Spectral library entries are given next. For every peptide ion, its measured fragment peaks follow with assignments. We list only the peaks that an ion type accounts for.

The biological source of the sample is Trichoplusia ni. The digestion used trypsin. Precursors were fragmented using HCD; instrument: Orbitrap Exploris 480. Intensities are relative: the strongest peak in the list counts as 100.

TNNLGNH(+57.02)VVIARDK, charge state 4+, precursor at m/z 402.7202
-----
602.363   100 (y5)
583.325   98 (y10²⁺)
701.431   88 (y6)
489.278   81 (y4)
800.500   45 (y7)
216.098   38 (b2)
497.795   32 (y8²⁺)
389.554   32 (y10³⁺ iso1)
389.220   31 (y10³⁺)
639.866   30 (y11²⁺)
366.152   30 (int GNH(+57.02))
554.815   28 (y9²⁺)
465.220   26 (int GNH(+57.02)V)
199.071   23 (b2-NH3)
574.815   22 (y10-NH3²⁺)
198.087   18 (b2-H2O)
129.102   18 (y1-H2O)
130.086   15 (y1-NH3)
147.113   15 (y1)
229.093   13 (int NN)
-----
Confidence: 0.90

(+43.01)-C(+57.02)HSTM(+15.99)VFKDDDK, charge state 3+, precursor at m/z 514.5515
-----
129.102   100 (y1-H2O)
262.140   81 (y2)
147.113   60 (y1)
120.081   58 (imm(F))
176.049   44 (a1)
133.043   44 (imm(C(cam)))
767.361   37 (y6)
492.194   34 (y4)
130.086   32 (y1-NH3)
620.289   24 (y5)
204.044   20 (b1)
245.113   16 (y2-NH3)
529.184   15 (b4)
377.167   14 (y3)
601.274   14 (y10²⁺)
676.219   13 (b5)
225.098   13 (int HS)
341.103   13 (b2)
866.428   12 (y7)
474.184   12 (y4-H2O)
-----
Confidence: 0.90

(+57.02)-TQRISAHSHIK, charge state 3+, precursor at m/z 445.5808
-----
129.102   100 (y1-H2O)
130.086   99 (y1-NH3)
147.113   87 (y1)
938.476   36 (b8)
714.391   33 (b6)
484.287   31 (y4)
131.082   28 (a1)
529.270   21 (b9-H2O²⁺)
686.397   18 (a6)
225.098   17 (int HS)
851.447   16 (b7)
313.176   16 (b5-H2O²⁺)
439.578   15 (precursor-H2O³⁺)
260.197   14 (y2)
197.103   12 (int HS-CO)
588.836   12 (y10²⁺)
-----
Confidence: 0.85